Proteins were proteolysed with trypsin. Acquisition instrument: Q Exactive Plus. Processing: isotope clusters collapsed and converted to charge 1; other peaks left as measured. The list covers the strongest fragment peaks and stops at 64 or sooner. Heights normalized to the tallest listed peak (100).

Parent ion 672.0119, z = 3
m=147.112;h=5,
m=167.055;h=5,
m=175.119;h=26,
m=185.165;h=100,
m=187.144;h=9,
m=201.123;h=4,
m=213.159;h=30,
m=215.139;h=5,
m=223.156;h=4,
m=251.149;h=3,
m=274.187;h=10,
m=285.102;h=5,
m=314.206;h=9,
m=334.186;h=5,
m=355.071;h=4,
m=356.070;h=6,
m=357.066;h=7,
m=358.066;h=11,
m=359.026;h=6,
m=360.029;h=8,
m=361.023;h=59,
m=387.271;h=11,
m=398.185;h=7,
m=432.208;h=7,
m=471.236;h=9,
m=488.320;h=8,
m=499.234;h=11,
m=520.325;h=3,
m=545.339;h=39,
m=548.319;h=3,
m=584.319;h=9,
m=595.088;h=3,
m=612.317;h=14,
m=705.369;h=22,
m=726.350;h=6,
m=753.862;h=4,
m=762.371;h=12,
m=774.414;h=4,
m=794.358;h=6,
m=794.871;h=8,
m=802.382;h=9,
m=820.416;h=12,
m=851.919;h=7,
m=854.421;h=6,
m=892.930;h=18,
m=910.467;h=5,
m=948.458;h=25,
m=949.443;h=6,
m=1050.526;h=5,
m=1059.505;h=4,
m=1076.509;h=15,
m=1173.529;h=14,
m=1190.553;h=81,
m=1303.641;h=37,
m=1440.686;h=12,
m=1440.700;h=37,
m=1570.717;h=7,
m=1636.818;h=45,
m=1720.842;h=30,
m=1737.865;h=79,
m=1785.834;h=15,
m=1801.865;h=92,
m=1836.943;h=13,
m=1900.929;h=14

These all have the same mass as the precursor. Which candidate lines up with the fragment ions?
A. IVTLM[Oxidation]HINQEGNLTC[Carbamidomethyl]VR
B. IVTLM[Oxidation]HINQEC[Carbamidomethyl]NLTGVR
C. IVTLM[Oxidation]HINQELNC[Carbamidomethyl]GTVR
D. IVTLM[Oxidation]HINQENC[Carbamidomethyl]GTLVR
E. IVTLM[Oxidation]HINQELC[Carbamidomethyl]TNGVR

Answer: D
Matches (b and y ions) = 12 for A, 13 for B, 13 for C, 15 for D and 12 for E.

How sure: 99%
Marked peaks: 175.119 y1 | 185.165 a2 | 187.144 int TL-28 | 201.123 int VT | 213.159 b2 | 215.139 int TL | 223.156 int HI-28 | 251.149 int HI | 274.187 y2 | 285.102 int M[Oxidation]H | 314.206 b3 | 387.271 y3 | 398.185 int LM[Oxidation]H | 488.320 y4 | 499.234 int TLM[Oxidation]H | 545.339 y5 | 705.369 y6 | 802.382 y7-17 | 892.930 y15-17^2 | 948.458 y8 | 1076.509 y9 | 1173.529 y10-17 | 1190.553 y10 | 1303.641 y11 | 1440.700 y12 | 1570.717 y13-17 | 1636.818 y14-64 | 1737.865 y15-64 | 1801.865 y15 | 1836.943 y16-64 | 1900.929 y16